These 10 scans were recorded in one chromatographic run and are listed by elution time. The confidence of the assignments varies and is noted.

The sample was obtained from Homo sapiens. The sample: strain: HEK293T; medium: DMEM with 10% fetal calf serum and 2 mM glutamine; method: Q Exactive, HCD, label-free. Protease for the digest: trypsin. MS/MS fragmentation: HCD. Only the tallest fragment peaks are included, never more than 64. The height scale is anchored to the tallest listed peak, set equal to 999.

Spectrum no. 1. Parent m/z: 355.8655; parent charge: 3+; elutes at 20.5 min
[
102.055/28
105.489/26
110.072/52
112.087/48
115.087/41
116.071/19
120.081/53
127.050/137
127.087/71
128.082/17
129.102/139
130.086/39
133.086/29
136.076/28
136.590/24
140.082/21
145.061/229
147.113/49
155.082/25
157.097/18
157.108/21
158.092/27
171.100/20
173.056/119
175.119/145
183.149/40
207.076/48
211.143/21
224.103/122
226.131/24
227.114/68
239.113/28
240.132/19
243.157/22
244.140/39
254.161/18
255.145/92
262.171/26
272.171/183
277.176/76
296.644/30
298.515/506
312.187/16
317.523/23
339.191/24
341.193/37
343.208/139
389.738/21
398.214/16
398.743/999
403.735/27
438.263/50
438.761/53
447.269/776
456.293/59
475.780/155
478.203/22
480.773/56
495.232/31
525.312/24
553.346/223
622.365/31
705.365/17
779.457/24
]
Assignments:
112.09,imm R-NH3
127.09,int(GP-CO)
136.59,y2++
145.06,a2
155.08,int(GP)
157.11,y1-H2O
158.09,y1-NH3
173.06,b2
175.12,y1
183.15,int(PL-CO)
211.14,int(PL)
226.13,int(SR-H2O)
244.14,int(SR)
254.16,y2-H2O
255.15,y2-NH3
272.17,y2
277.18,y5++
296.64,b6-H2O++
298.52,y8+++
317.52,y9+++
341.19,int(PSR)
343.21,y3
389.74,y7-H2O++
398.21,int(GPSR)
398.74,y7++
438.26,y8-H2O++
438.76,y8-H2O++ isotope
447.27,y8++
456.29,y4
475.78,y9++
495.23,b5-H2O
553.35,y5
622.37,int(PSRPLA)
705.37,b7-H2O
779.46,y7-NH3
Peptide matches:
  DGPSRPLAPR: 0.99
Modified residues: none

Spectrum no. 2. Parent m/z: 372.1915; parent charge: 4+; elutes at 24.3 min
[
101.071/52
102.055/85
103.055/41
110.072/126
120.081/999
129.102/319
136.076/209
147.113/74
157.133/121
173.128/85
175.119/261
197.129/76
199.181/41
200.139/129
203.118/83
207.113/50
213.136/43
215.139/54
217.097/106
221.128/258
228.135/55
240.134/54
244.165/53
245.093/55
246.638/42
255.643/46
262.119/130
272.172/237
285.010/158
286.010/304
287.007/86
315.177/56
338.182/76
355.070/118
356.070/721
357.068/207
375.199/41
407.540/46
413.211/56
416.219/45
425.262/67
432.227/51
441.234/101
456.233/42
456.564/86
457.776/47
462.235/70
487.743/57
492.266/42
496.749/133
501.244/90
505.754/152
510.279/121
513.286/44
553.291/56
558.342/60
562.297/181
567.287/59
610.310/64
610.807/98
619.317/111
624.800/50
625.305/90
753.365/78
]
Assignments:
101.07,imm Q
102.06,imm E
110.07,imm H
120.08,imm F
175.12,y1
200.14,int(NL-CO)
221.13,a2
228.14,int(NL)
246.64,y4-H2O++
255.64,y4++
262.12,int(FN)
272.17,y2
375.20,y9+++
413.21,y10+++
432.23,y7-H2O++
441.23,y7++
462.24,y11+++
492.27,y4-H2O
496.75,y8-H2O++
505.75,y8++
510.28,y4
553.29,y9-H2O++
562.30,y9++
610.31,y10-H2O++
610.81,y10-NH3++
619.32,y10++
625.31,y5
753.37,y6
Peptide matches:
  TFNLEKQN(+0.98)HTPR: 0.90
  TFNLEKQ(+0.98)NHTPR: 0.05
Modified residues: deamidation on N8

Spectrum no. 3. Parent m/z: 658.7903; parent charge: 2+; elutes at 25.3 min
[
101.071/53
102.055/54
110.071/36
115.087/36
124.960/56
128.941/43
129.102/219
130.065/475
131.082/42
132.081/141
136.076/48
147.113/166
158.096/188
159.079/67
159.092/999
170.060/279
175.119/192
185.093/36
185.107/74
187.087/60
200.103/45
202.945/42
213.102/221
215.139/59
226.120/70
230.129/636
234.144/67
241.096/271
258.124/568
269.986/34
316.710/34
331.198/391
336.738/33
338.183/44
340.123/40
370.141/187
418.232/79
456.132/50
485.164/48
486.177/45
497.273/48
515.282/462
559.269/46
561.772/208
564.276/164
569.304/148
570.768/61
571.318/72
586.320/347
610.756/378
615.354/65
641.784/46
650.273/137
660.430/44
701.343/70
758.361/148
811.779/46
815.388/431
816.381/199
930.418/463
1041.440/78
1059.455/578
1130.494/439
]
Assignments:
102.06,imm E
129.10,y1-H2O
147.11,y1
159.09,imm W
185.09,int(PS)
230.13,a2
234.14,y2
258.12,b2
331.20,y3
418.23,y4
497.27,y5-H2O
515.28,y5
586.32,y6
650.27,p-NH3++
701.34,y7
758.36,y8
815.39,y9
930.42,y10
1041.44,y11-H2O
1059.46,y11
1130.49,y12
Peptide matches:
  WAEDGGDAPSPSK: 0.99
Modified residues: none

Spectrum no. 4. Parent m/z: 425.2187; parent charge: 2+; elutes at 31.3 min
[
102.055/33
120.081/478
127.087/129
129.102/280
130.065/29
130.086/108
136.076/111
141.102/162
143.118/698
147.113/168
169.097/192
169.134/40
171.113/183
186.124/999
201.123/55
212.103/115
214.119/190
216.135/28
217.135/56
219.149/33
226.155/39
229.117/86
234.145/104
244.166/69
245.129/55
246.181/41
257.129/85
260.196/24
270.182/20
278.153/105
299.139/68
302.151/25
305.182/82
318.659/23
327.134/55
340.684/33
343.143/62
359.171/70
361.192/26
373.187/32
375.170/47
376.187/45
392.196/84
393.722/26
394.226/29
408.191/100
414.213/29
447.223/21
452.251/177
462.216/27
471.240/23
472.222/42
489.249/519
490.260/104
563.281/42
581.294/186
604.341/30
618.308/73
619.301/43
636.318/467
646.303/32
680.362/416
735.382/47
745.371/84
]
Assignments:
120.08,imm F
129.10,y1-H2O
130.09,y1-NH3
147.11,y1
186.12,a2
212.10,int(PN)
214.12,b2
245.13,y4++
278.15,y2
318.66,y5++
343.14,int(PNM)
359.17,int(FPN)
375.17,y3-NH3
392.20,y3
471.24,y4-H2O
472.22,y4-NH3
489.25,y4
636.32,y5
735.38,y6
Peptide matches:
  NVFPNMK: 0.99
Modified residues: none

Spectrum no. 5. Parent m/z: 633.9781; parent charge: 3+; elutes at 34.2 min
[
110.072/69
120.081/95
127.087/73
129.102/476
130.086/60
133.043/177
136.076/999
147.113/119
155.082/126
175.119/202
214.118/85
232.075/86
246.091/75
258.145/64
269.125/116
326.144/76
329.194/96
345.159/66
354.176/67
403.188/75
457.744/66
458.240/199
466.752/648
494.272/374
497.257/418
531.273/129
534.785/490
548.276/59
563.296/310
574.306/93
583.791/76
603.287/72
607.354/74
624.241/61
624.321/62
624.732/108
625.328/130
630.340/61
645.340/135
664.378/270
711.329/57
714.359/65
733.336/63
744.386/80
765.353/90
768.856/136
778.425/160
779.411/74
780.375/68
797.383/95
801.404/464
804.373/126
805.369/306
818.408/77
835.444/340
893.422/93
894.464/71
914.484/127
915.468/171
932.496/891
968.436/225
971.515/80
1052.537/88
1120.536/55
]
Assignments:
127.09,int(PG-CO)
133.04,imm C(cam)
136.08,imm Y
155.08,int(PG)
175.12,y1
232.08,int(AC(+57.02))
269.13,int(PGN)
326.14,int(PGNG)
403.19,b7++
458.24,y9-NH3++
466.75,y9++
494.27,y4
574.31,b5
607.35,y5
645.34,b6
664.38,y6
778.43,y7
805.37,b7
818.41,y8-NH3
835.44,y8
915.47,y9-NH3
932.50,y9
968.44,b8
Peptide matches:
  (+43.01)-TKAMVAC(+57.02)YPGNGLGYVR: 0.99
Modified residues: carbamylation on the N-terminus and carbamidomethylation on C7

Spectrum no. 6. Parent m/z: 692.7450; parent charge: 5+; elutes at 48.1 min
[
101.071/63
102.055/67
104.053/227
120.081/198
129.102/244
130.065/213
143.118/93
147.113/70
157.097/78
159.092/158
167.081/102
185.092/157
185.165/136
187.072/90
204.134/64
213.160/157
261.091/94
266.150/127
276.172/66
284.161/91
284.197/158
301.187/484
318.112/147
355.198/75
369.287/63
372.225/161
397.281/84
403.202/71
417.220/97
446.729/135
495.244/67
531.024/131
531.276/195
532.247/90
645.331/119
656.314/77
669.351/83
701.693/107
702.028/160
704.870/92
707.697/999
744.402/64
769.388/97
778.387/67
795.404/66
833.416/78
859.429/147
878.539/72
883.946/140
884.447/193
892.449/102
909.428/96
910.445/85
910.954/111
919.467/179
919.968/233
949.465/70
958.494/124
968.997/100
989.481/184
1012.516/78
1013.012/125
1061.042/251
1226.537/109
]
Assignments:
101.07,imm Q
102.06,imm E
104.05,imm M
120.08,imm F
129.10,y1-H2O
147.11,y1
157.10,int(PS-CO)
159.09,imm W
167.08,int(PS-H2O)
185.09,int(PS)
185.17,int(IV-CO)
187.07,int(EG)
204.13,y2
213.16,int(IV)
261.09,int(ME)
276.17,b2
284.16,y3-NH3
284.20,int(AIV)
301.19,y3
318.11,int(MEG)
355.20,y4-NH3
372.23,y4
669.35,y13++
704.87,y14++
707.70,y21+++
769.39,y15++
778.39,b6
833.42,y16++
883.95,y17++
884.45,y17++ isotope
909.43,b7
910.95,y18-NH3++
919.47,y18++
919.97,y18++ isotope
969.00,y19++
1012.52,y20++
1013.01,y20++ isotope
1061.04,y21++
1226.54,b10
Peptide matches:
  FKQWTSMMEGLPSVATQEANMHKN(+0.98)GAIVAPGK: 0.80
  FKQWTSMMEGLPSVATQEAN(+0.98)MHKNGAIVAPGK: 0.15

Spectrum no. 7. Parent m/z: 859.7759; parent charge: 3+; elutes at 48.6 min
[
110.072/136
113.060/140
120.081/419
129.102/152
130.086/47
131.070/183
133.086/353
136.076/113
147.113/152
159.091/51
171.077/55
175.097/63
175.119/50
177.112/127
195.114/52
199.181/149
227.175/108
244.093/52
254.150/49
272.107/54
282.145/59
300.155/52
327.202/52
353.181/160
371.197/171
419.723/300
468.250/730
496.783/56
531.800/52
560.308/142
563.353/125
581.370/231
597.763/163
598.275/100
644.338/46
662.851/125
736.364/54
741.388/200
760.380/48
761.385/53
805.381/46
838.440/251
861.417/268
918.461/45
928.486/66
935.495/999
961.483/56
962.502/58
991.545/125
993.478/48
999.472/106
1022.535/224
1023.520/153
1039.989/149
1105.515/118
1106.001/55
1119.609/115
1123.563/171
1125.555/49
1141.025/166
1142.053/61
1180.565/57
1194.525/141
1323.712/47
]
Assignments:
120.08,imm F
175.12,y1
195.11,int(PP)
199.18,int(LL-CO)
227.18,int(LL)
254.15,int(PGV)
282.15,int(SPP)
371.20,y7++
419.72,y8++
468.25,y9++
563.35,b6-H2O
581.37,b6
644.34,y6
741.39,y7
838.44,y8
918.46,y9-NH3
935.50,y9
991.55,b12
1022.54,y10
1119.61,b14
1123.56,y11
1323.71,b16
Peptide matches:
  TPGVLLPGAGGAAGFGMTSPPPPTSPSR: 0.90
Modified residues: none

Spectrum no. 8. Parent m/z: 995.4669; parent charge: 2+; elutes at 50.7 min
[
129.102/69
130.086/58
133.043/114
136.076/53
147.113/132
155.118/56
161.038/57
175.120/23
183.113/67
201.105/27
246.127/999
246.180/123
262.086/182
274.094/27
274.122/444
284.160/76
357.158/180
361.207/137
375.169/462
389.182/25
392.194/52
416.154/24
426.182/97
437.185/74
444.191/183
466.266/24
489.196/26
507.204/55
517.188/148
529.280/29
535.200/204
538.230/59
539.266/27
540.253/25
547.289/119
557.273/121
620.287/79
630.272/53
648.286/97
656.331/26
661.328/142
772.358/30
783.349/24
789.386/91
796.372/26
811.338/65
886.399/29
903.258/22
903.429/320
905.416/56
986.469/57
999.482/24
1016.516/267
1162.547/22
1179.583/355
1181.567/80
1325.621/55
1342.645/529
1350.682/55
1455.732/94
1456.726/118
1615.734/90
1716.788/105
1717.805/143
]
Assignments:
129.10,y1-H2O
130.09,y1-NH3
133.04,a1
136.08,imm Y
147.11,y1
246.13,a2
246.18,y2
262.09,int(TC(+57.02))
274.12,b2
357.16,b3-H2O
361.21,y3
375.17,b3
416.15,int(NWD)
437.19,int(C(+57.02)IY)
507.20,a4
517.19,b4-H2O
529.28,y4-H2O
535.20,b4
538.23,int(TC(+57.02)IY)
547.29,y4
620.29,a5
630.27,b5-H2O
648.29,b5
661.33,y5
772.36,y6-NH3
783.35,a6
789.39,y6
811.34,b6
886.40,y7-NH3
903.43,y7
986.47,p-H2O++
999.48,y8-NH3
1016.52,y8
1162.55,y9-NH3
1179.58,y9
1325.62,y10-NH3
1342.65,y10
1455.73,y11
1456.73,y11 isotope
1615.73,y12
1716.79,y13
1717.81,y13 isotope
Peptide matches:
  C(+57.02)ITC(+57.02)IYYLNQNWDVK: 0.99
Modified residues: carbamidomethylation on C1 and carbamidomethylation on C4

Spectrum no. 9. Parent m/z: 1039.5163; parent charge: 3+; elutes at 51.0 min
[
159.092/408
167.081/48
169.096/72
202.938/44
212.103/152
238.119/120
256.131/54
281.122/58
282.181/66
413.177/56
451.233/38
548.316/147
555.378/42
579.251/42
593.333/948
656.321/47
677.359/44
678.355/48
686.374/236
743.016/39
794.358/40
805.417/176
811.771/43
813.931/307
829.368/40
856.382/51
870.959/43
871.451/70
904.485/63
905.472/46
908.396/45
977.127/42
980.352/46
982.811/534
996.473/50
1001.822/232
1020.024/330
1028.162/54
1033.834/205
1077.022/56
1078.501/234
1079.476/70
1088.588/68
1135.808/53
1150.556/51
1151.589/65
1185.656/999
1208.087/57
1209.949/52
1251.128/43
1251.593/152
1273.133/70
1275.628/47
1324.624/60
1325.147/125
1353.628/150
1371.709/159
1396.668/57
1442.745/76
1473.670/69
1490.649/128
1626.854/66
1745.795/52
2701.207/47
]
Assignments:
159.09,imm W
169.10,int(PA)
212.10,int(NP)
238.12,int(PSA-H2O)
256.13,int(PSA)
282.18,int(PAL)
413.18,int(NPNS)
451.23,b6-H2O
548.32,y5
593.33,y11++
677.36,y6
686.37,y12++
805.42,y7
813.93,y15++
870.96,y16++
904.49,y8
905.47,y17-H2O++
982.81,y28+++
1001.82,y29+++
1020.02,y19++
1033.83,p-NH3+++
1077.02,y20++
1078.50,b11
1088.59,y10
1150.56,y21++
1185.66,y11
1251.13,y23++
1324.62,y24++
1396.67,y26++
1490.65,b15
1626.85,y15
1745.80,b18
Peptide matches:
  IGPGSGFSNFNPNSNPSAWPALVQEGTSRK: 0.99
Modified residues: none

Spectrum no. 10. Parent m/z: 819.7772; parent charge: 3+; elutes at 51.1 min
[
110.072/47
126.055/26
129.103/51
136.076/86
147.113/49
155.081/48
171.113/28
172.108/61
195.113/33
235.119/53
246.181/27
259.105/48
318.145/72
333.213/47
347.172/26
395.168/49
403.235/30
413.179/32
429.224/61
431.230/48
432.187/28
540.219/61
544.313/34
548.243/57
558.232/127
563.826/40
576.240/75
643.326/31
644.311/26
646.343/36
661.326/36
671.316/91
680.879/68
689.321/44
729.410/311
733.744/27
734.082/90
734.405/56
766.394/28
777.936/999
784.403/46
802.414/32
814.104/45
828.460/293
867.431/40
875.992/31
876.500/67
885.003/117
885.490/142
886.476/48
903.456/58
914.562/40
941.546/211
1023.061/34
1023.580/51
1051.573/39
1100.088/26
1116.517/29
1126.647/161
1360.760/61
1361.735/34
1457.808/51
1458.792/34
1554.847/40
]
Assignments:
110.07,imm H
129.10,y1-H2O
136.08,imm Y
147.11,y1
155.08,int(GP)
171.11,int(LG)
195.11,int(PP)
235.12,int(PH)
246.18,y2
259.11,b4
318.15,int(PGY)
333.21,y3
395.17,b6-H2O
413.18,b6
429.22,int(PPPH)
431.23,int(PGYL)
544.31,int(PGYLL)
548.24,a7
558.23,b7-H2O
563.83,y12++
576.24,b7
661.33,a8
671.32,b8-H2O
680.88,y14++
689.32,b8
729.41,y15++
777.94,y16++
784.40,b9-H2O
802.41,b9
814.10,p-NH3+++
828.46,y17++
875.99,y18-H2O++
876.50,y18-NH3++
885.00,y18++
903.46,b10
914.56,y10
941.55,y19++
1023.06,y20++
1051.57,y21++
1126.65,y12
1360.76,y14
1457.81,y15
1554.85,y16
Peptide matches:
  GSGGPGYLLTPPPHPDLGAGGLLSVK: 0.99
Modified residues: none